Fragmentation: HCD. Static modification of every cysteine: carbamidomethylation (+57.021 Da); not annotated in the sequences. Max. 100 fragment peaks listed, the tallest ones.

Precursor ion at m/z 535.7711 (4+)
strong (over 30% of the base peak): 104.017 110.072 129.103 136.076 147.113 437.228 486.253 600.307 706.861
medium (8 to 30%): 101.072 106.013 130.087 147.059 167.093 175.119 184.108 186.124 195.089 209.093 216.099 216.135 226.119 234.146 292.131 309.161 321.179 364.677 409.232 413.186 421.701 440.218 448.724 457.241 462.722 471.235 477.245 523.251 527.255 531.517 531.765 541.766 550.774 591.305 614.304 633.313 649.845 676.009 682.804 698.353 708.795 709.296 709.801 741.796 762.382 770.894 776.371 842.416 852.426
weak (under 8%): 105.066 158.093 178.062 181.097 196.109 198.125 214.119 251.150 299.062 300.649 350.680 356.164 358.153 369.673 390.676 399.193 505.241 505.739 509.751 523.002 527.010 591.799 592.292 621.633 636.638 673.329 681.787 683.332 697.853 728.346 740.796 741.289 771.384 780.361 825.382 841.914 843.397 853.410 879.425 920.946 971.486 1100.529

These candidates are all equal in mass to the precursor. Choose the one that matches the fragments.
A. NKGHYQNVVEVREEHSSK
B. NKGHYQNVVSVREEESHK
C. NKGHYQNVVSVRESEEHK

A. Count the b and y ions that match: 23 for A, 18 for B and 18 for C.

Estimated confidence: 99%
Peak identities:
imm Q	101.072
imm H	110.072
y1-H2O	129.103
y1-NH3	130.087
imm Y	136.076
y1	147.113
internal-GH-CO	167.093
internal-KG	186.124
internal-GH	195.089
internal-NV	214.119
y2-H2O	216.135
b2-NH3	226.119
y2	234.146
b5-NH3++	292.131
b5++	300.649
y3	321.179
b6-NH3++	356.164
internal-GHY	358.153
b6++	364.677
a4	409.232
b7-NH3++	413.186
b7++	421.701
b4	437.228
b8-NH3++	462.722
b8++	471.235
y8-H2O++	477.245
y8++	486.253
internal-YQNV	505.241
precursor-NH3++++	531.517
precursor-NH3++++ iso1	531.765
y9-H2O++	541.766
y9++	550.774
y10-H2O++	591.305
y10-NH3++	591.799
y10++	600.307
y15+++	614.304
y16+++	633.313
y11++	649.845
y17+++	676.009
y12-H2O++	697.853
y12-NH3++	698.353
y12++	706.861
b6	728.346
y13-NH3++	762.382
y13++	770.894
b14++	841.914
y14++	852.426
y15++	920.946
y8	971.486
y9	1100.529